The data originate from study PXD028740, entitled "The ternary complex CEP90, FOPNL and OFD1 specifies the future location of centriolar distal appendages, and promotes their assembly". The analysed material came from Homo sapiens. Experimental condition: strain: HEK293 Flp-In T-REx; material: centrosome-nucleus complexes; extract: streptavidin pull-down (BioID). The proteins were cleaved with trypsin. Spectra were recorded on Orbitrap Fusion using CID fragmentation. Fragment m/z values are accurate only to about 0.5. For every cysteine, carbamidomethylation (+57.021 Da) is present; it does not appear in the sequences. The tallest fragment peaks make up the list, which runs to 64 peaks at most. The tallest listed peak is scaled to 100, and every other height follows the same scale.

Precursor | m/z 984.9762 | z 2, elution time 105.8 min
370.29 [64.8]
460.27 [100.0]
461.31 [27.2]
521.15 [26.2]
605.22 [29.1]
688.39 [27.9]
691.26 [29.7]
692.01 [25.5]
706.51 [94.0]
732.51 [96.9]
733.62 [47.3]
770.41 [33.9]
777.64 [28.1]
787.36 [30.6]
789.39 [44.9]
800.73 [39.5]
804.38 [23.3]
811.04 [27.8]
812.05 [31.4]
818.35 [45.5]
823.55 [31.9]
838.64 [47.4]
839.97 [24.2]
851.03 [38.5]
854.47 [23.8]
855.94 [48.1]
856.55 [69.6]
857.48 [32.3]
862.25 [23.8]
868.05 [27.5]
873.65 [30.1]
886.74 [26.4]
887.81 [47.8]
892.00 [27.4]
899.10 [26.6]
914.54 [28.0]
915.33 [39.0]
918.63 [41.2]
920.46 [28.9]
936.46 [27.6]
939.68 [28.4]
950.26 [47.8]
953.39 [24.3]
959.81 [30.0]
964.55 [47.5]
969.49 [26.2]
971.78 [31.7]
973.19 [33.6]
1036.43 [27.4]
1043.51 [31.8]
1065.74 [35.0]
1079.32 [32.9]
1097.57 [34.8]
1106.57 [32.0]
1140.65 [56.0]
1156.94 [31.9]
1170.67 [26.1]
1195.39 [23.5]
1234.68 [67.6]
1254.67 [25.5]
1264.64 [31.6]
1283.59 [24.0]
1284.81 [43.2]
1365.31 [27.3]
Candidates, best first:
#1 QLQPPAAPSPQSYGSPASW - toss-up
Neutral mass: 1967.938 Da
Peak labels:
| m/z | ion |
|---|---|
| 460.27 | y4 |
| 854.47 | y8 |
| 1079.32 | y10 |
| 370.29 | b3 |
| 706.51 | b7 |
| 688.39 | b7-H2O |
| 969.49 | b10-H2O |
| 461.31 | y4 13C |